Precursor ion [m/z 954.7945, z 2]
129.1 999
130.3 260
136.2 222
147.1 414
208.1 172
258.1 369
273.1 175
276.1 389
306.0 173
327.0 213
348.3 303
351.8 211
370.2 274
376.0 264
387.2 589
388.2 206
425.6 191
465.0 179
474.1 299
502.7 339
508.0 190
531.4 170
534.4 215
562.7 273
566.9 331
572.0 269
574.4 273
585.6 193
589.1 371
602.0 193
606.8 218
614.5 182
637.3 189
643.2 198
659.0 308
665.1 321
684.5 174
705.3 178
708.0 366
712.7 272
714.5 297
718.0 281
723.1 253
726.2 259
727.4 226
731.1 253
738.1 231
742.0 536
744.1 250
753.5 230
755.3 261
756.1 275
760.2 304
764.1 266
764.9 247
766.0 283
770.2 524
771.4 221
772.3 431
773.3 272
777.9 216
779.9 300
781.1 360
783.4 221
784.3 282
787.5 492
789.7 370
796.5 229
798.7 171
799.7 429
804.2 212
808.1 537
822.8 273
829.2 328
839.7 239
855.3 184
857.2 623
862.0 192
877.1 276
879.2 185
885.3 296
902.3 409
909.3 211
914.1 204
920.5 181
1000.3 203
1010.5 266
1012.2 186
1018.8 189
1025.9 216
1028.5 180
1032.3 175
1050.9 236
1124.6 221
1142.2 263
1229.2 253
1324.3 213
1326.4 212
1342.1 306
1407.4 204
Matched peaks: 147.1 y1 +K, 276.1 y2 +E, 572.0 y4 +S(ph)E, 273.1 b3 +SGK, 387.2 b4 +N, 129.1 y1-18, 474.1 y4-98, 589.1 y5-98, 885.3 y7-98, 1000.3 y8-98, 370.2 b4-17, 909.3 b8-17, 388.2 b4+i
Ranking:
#1 SGKNS(ph)QEDS(ph)EDS(ph)EEK 85%
#2 S(ph)GKNSQEDS(ph)EDS(ph)EEK 10%
#3 S(ph)GKNS(ph)QEDSEDS(ph)EEK 5%
PTMs: phosphorylation on S5, phosphorylation on S9 and phosphorylation on S12; Error: -0.2 ppm; Explained intensity: 17%; Bond coverage: 5 of 14; Protein's organism: Mus musculus; Observed mass: 1907.574 Da; Order taken from the database: S1-K3, S5-D11, S12-E13

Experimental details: This one is from Mus musculus. What were the spectra measured on? Orbitrap Fusion Lumos. MS2 resolution: low (0.5 m/z tolerance).